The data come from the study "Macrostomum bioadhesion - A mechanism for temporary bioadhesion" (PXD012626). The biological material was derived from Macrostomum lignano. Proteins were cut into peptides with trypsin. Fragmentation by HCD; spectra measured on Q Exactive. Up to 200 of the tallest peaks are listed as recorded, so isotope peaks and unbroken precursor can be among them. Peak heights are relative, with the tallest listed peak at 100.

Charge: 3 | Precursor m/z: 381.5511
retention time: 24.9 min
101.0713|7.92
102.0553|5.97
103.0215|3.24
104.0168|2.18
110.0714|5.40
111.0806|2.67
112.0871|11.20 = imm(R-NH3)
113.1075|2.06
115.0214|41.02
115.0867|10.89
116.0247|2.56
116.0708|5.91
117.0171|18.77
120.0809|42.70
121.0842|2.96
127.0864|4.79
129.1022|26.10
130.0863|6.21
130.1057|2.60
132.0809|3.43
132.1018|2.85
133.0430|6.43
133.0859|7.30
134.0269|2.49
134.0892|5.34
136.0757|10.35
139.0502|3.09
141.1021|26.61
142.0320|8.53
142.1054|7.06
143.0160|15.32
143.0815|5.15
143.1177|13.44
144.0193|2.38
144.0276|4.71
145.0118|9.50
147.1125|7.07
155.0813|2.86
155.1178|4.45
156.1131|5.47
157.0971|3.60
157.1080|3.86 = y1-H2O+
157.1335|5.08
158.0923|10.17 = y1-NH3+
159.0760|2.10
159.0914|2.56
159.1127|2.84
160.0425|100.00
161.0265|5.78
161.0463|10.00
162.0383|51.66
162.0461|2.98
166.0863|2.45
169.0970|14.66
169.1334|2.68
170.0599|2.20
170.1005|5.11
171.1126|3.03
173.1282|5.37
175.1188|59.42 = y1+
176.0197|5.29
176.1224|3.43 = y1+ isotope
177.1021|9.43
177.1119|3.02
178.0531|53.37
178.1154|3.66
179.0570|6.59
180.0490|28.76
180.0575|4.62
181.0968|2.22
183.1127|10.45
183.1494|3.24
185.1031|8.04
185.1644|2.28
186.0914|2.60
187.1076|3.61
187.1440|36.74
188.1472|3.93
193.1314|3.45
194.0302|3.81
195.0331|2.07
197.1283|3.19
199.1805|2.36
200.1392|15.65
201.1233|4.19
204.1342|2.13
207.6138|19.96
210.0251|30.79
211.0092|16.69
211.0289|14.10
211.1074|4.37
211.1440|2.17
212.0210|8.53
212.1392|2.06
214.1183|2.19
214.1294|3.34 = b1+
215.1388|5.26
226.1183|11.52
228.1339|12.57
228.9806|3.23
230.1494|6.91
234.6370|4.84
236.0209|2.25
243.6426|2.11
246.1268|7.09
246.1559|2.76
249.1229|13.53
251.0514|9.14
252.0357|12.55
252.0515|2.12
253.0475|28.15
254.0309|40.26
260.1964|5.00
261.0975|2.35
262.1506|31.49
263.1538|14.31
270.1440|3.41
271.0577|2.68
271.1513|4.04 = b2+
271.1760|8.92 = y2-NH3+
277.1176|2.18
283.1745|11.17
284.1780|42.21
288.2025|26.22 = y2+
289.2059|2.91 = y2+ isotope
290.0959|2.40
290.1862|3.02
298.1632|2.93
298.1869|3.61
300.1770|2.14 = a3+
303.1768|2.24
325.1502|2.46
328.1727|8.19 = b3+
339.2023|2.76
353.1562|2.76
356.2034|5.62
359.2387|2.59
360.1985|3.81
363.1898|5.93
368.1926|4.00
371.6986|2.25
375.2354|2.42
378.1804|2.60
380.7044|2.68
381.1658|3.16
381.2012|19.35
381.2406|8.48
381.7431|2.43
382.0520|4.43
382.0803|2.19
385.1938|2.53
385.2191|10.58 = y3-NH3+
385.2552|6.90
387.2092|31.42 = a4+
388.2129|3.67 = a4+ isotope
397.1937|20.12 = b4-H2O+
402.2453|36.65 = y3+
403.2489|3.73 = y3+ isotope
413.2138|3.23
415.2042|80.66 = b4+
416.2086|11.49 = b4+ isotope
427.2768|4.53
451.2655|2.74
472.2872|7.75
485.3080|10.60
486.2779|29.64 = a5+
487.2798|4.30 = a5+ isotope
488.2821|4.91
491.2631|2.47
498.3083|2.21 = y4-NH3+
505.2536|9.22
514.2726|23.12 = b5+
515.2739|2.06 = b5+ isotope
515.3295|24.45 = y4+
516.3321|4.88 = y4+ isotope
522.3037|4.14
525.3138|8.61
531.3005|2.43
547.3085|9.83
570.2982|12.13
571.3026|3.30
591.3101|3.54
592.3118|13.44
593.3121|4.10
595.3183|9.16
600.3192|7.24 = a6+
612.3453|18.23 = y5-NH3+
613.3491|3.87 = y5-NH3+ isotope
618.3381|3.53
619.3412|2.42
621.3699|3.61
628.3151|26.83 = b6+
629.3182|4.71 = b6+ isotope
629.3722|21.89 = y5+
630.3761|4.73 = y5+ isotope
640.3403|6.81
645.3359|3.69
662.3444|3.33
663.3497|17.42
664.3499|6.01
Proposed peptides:
1. (cam)-RGGSVNLNLR (confidence 0.70)
Observed mass: 1141.631 Da